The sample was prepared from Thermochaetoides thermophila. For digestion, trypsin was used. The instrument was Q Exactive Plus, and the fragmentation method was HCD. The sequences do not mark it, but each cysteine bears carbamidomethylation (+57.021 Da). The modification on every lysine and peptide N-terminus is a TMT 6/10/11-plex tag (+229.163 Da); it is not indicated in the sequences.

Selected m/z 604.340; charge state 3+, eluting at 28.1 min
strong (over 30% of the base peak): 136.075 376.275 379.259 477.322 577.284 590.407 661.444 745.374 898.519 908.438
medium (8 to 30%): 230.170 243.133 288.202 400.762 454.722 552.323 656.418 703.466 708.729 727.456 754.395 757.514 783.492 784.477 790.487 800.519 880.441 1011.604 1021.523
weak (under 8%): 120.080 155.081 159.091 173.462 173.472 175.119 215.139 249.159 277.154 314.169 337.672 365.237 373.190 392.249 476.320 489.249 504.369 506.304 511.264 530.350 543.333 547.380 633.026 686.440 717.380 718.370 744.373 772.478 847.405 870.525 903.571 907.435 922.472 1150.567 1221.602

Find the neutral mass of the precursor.
1809.998 Da, which is the difference m/z − 1.00728 multiplied by 3.

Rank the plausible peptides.
MTDPAYLEAITK
Est. probability: 99%

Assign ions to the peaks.
136.075: imm. Y; 215.139: internal-IT; 230.170: intact tag; 243.133: internal-LE; 249.159: internal-YL-CO; 277.154: internal-YL; 314.169: internal-LEA; 376.275: y1; 477.322: y2; 577.284: b3; 590.407: y3; 661.444: y4; 717.380: a5; 745.374: b5; 772.478: y5-H2O; 790.487: y5; 880.441: a6; 903.571: y6; 908.438: b6; 1021.523: b7; 1150.567: b8; 1221.602: b9